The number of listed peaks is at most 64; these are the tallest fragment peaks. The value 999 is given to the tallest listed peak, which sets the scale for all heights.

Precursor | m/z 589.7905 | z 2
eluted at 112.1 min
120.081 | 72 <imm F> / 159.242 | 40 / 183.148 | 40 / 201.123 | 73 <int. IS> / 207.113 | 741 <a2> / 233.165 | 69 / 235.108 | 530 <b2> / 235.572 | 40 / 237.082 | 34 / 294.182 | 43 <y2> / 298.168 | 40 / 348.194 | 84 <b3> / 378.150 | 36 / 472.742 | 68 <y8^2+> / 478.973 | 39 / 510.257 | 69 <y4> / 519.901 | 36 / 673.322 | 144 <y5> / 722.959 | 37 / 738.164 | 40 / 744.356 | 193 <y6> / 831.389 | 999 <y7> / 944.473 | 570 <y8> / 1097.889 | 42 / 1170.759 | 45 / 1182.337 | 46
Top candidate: SFISAYSEFK - high, 99%
Calculated mass: 1177.5655 Da
Precursor error: +0.8 ppm
Matched intensity: 86%
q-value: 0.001
From protein: Mitochondrial acidic protein MAM33 (MAM33, P40513)
Protein positions: 240-249
Organism: Saccharomyces cerevisiae
Specificity: one end was not made by the enzyme

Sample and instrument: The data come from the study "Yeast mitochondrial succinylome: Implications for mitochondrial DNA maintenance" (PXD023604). The biological material was derived from Saccharomyces cerevisiae. Experimental condition: material: mitochondria (mitoplasts); genotype: wild type; extract: anti-succinyllysine enrichment. The proteins were cleaved with trypsin. MS/MS on LTQ Orbitrap Elite, fragmentation by HCD.